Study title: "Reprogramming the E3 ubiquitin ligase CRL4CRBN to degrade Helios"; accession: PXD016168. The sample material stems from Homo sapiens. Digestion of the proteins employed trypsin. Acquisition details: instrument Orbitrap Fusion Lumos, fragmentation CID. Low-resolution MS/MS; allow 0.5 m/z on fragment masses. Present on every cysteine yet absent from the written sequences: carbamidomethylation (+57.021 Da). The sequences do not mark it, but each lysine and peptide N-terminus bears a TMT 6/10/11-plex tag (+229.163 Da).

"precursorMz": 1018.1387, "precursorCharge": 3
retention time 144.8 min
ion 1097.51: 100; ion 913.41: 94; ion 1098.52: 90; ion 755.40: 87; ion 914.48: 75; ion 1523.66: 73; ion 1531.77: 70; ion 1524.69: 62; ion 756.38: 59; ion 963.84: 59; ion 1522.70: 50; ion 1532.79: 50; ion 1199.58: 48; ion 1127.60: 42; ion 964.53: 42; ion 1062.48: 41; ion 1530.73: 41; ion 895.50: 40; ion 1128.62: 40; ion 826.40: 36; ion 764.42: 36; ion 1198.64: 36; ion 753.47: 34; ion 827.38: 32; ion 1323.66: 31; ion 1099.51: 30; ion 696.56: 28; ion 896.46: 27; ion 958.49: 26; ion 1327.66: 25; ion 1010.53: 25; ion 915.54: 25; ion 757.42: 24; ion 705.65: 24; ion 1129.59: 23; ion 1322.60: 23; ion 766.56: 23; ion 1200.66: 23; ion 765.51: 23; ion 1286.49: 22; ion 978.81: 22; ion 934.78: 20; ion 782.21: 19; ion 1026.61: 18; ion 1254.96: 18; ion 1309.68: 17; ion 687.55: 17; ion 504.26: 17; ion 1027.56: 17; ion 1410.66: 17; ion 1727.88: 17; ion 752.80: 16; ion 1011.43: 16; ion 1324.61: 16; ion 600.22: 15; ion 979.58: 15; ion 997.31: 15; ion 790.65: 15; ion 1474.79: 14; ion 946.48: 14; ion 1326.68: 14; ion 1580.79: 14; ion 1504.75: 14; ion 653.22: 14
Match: CNPYMDSPQSIGFQATISAPHMHAY
Probability: 99%
Modified residues: only the fixed ones
Explained intensity: 40%
Protein match: Protein-L-isoaspartate(D-aspartate) O-methyltransferase (PCMT1, P22061)
Protein positions: 43-67
Precursor neutral mass: 3051.394 Da
Order taken from the database: C1-N2, P3-Y4, P8-Q9, S10-I11, P20-Y25
Identified fragments:
- b2, 504.26
- y6, 755.40
- b4, 764.42
- b4 isotope, 765.51
- b12 2+, 790.65
- y7, 826.40
- b5, 895.50
- b5 isotope, 896.46
- y8, 913.41
- b15 2+, 963.84
- y18 2+, 978.81
- b6, 1010.53
- b6 isotope, 1011.43
- y9, 1026.61
- b7, 1097.51
- y10, 1127.60
- y11, 1198.64
- y12-NH3, 1309.68
- b9, 1322.60
- y12, 1326.68
- b11-H2O, 1504.75
- b11, 1522.70
- y14, 1530.73